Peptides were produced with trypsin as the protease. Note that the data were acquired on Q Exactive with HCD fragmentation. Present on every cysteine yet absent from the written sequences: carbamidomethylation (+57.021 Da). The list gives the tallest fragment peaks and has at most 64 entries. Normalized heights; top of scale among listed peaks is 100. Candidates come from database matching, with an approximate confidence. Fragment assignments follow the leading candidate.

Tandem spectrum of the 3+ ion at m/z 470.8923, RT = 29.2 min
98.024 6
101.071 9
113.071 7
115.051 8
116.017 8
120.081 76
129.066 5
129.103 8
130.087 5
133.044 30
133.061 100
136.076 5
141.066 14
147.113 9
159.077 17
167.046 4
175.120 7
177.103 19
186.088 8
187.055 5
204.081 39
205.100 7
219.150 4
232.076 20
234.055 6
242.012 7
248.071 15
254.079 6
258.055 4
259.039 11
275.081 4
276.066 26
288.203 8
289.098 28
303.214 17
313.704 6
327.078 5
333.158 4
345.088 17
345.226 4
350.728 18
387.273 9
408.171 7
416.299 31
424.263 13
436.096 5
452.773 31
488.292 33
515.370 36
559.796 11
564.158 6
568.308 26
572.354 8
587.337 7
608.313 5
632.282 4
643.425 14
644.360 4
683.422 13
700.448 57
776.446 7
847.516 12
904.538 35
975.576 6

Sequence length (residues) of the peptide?
12 residues long.

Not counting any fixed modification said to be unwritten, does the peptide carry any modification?
No reportable modification.

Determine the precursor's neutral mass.
Subtract 1.00728 from the m/z and multiply the result by 3: 1409.655 Da.

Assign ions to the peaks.
147.113 y1 +K, 303.214 y2 +R, 416.299 y3 +I, 515.370 y4 +V, 643.425 y5 +Q, 700.448 y6 +G, 350.728 y6(2+), 847.516 y7 +F, 424.263 y7(2+), 904.538 y8 +G, 452.773 y8(2+), 975.576 y9 +A, 488.292 y9(2+), 568.308 y10(2+) +C, 276.066 b2 +DC, 436.096 b3 +C, 564.158 b5 +AG, 129.103 y1-H2O, 130.087 y1-NH3, 313.704 y5-NH3(2+), 683.422 y6-NH3, 559.796 y10-NH3(2+), 258.055 b2-H2O, 248.071 a2, 129.066 internal AG, 177.103 internal GF-CO, 186.088 internal GQ, 204.081 internal CA-CO, 205.100 internal GF, 232.076 internal CA, 289.098 internal CAG, 333.158 internal FGQ, 101.071 Q immonium, 120.081 F immonium, 133.044 C(cam) immonium

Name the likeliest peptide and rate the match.
DCCAGFGQVIRK [0.99]